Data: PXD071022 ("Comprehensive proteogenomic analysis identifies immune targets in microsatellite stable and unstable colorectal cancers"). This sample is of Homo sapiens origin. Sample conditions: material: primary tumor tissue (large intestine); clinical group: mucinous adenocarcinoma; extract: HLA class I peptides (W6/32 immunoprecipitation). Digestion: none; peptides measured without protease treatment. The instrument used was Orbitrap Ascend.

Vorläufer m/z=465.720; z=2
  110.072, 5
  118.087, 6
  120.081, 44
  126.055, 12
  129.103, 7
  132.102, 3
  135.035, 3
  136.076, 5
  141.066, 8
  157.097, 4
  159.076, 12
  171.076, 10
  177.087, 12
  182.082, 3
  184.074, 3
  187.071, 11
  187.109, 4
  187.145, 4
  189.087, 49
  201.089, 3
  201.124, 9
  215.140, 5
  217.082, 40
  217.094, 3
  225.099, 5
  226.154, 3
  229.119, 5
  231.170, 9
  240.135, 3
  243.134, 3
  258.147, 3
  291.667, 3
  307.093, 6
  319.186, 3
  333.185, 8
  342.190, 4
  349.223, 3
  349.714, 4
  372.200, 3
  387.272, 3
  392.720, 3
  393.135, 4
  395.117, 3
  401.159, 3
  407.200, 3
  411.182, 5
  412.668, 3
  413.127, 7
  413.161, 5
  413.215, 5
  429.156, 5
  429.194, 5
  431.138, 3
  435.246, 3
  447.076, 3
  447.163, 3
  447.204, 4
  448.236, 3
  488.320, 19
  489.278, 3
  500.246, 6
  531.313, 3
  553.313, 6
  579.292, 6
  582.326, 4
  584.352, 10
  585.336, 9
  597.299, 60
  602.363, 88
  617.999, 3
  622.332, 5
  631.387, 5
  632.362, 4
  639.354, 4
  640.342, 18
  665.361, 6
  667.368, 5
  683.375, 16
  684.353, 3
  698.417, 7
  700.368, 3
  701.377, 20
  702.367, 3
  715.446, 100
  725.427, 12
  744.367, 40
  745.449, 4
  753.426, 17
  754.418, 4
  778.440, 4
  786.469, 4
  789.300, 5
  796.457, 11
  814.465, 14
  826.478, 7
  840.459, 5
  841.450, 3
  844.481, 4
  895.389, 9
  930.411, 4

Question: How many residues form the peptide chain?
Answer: A total of 9 residues.

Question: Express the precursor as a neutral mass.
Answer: Taking the proton mass 1.00728 off the m/z and then multiplying by 2 gives 929.425 Da.

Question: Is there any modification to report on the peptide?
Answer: No, nothing to report.

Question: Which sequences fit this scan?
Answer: GEFPSHSGL
P(correct): 99%

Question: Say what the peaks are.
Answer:
110.072,H immonium
120.081,F immonium
132.102,y_1
159.076,a_2
187.071,b_2
258.147,y_3-18
413.215,y_4
500.246,y_5
579.292,y_6-18
597.299,y_6
744.367,y_7

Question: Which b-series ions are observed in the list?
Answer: b2.